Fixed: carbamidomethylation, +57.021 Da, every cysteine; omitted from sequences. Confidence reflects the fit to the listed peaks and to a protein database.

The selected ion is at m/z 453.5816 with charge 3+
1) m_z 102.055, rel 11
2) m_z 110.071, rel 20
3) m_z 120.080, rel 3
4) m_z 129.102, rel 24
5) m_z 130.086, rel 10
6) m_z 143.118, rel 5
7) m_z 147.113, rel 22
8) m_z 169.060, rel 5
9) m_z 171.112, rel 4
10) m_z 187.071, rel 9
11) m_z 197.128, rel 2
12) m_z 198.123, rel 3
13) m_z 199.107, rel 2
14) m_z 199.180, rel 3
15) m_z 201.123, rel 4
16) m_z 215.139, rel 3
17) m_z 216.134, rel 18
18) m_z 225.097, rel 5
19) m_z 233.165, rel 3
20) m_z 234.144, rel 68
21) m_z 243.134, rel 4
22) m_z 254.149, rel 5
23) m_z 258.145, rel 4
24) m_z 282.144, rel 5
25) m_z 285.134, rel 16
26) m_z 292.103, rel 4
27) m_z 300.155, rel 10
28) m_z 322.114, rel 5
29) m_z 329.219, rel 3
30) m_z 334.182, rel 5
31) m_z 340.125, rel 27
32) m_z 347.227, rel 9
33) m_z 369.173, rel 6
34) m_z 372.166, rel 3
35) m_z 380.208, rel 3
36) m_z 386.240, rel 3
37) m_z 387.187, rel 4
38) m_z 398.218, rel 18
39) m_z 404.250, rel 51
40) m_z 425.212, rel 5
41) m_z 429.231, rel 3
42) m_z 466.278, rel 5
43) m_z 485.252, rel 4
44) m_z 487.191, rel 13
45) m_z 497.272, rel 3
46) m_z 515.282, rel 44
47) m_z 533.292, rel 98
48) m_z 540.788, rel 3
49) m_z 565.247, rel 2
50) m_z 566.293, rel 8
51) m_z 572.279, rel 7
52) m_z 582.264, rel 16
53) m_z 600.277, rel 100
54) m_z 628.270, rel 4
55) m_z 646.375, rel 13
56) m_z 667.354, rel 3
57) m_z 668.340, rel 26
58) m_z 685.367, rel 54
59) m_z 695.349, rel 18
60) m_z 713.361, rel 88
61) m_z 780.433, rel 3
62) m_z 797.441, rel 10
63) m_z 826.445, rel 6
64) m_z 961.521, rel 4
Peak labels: 102.055 -> imm(E); 110.071 -> imm(H); 120.080 -> imm(F); 129.102 -> y(1)-H2O; 130.086 -> y(1)-NH3; 143.118 -> int(GL-CO); 147.113 -> y(1); 169.060 -> int(EG-H2O); 171.112 -> int(GL); 187.071 -> int(EG); 201.123 -> int(LS); 215.139 -> int(IE-CO); 216.134 -> y(2)-H2O; 225.097 -> int(HS); 233.165 -> a(2); 234.144 -> y(2); 243.134 -> int(IE); 258.145 -> y(5)-H2O++; 282.144 -> int(IEG-H2O); 285.134 -> int(FH); 300.155 -> int(IEG); 322.114 -> int(HSD-H2O); 329.219 -> y(3)-H2O; 340.125 -> int(HSD); 347.227 -> y(3); 372.166 -> int(FHS); 380.208 -> b(3)-H2O; 386.240 -> y(4)-H2O; 387.187 -> int(EGLS); 398.218 -> b(3); 404.250 -> y(4); 429.231 -> y(8)-NH3++; 485.252 -> b(4); 487.191 -> int(FHSD); 515.282 -> y(5)-H2O; 533.292 -> y(5); 540.788 -> y(10)-H2O++; 572.279 -> a(5); 582.264 -> b(5)-H2O; 600.277 -> b(5); 646.375 -> y(6); 685.367 -> a(6); 695.349 -> b(6)-H2O; 713.361 -> b(6); 826.445 -> b(7); 961.521 -> y(9)
Putative peptide: LFHSDLIEGLSK (very high, 99%)
Mods: none
Elemental formula: C62H99N15O19
Calculated mass: 1357.7242 Da
Bond coverage: 9 of 11
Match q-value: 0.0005
Neutral mass: 1357.723 Da

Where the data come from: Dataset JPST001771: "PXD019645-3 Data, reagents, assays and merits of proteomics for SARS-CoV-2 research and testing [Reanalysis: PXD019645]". Sample details: material: cells. The digestion used trypsin. Note that the instrument was Orbitrap Fusion Lumos.